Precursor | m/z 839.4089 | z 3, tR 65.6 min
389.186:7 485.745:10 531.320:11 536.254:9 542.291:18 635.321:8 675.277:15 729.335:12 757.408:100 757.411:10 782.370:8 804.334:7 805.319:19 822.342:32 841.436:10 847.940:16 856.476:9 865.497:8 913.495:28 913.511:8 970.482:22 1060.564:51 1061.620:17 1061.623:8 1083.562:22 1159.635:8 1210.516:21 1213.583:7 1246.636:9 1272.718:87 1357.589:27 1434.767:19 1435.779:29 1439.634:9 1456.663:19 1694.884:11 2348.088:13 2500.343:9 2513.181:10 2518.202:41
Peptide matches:
  SWENSAFPYQFVFGVPADDVIK: very likely
Modifications: none; Backbone bonds with an ion: 9 of 21; Protein match: RagB/SusD family nutrient uptake outer membrane protein (D1632_13010, A0A3M7L919); Taxon: Chryseobacterium nematophagum; Observed mass: 2515.205 Da; Residues the ladder does not order: S1-A6, P8-Y9, P16-K22
Fragment ions:
389.186 7 none
485.745 10 none
531.320 11 none
536.254 9 int(FPYQ)
542.291 18 none
635.321 8 int(PYQFV)
675.277 15 b6
729.335 12 none
757.408 100 y7
757.411 10 none
782.370 8 none
804.334 7 b7-H2O
805.319 19 b7-NH3
822.342 32 b7
841.436 10 none
847.940 16 y15^2+
856.476 9 y8
865.497 8 none
913.495 28 y9
913.511 8 none
970.482 22 none
1060.564 51 y10
1061.620 17 none
1061.623 8 none
1083.562 22 none
1159.635 8 y11
1210.516 21 b10
1213.583 7 none
1246.636 9 none
1272.718 87 none
1357.589 27 b11
1434.767 19 y13
1435.779 29 y13 13C
1439.634 9 b12-NH3
1456.663 19 b12
1694.884 11 y15
2348.088 13 none
2500.343 9 none
2513.181 10 none
2518.202 41 none

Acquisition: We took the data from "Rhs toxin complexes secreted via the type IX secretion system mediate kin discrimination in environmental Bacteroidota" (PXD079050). The sample was prepared from Chryseobacterium nematophagum. The sample: material: culture supernatant (secreted proteins); genotype: wild type; time: overnight culture; extract: TCA precipitation. The proteins had been digested by trypsin. The mass spectrometer was timsTOF HT.